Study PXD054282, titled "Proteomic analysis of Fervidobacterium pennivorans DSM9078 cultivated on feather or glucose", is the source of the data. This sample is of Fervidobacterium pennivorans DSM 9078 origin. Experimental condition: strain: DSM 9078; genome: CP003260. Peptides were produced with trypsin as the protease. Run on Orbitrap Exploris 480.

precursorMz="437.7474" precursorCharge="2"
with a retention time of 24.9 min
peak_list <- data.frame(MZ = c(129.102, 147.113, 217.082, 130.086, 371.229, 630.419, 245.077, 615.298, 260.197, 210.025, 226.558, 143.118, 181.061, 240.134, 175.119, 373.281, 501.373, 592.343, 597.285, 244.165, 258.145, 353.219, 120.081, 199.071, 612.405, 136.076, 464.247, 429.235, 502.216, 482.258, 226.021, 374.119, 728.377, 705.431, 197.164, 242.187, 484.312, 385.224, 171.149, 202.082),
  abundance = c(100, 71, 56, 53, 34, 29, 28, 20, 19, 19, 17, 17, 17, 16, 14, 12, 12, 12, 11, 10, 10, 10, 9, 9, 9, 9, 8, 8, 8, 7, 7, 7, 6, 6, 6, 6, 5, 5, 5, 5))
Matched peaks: 147.113 y1; 260.197 y2; 373.281 y3; 630.419 y5; 245.077 b2; 502.216 b4; 615.298 b5; 728.377 b6; 129.102 y1-H2O; 130.086 y1-NH3; 242.187 y2-H2O; 484.312 y4-H2O; 612.405 y5-H2O; 371.229 y6-H2O++; 597.285 b5-H2O; 217.082 a2; 429.235 precursor-NH3++; 240.134 int. EK-H2O; 258.145 int. EK
Ranking:
* DEKEIIK [0.90]
Modifications: none
Elemental formula: C38H67N9O14
Precursor mass error: -0.6 ppm
Backbone bonds with an ion: 4 of 6
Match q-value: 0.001
Protein: Uncharacterized protein (ENT78_03850, A0A7V4KCG4)
Species: Fervidobacterium pennivorans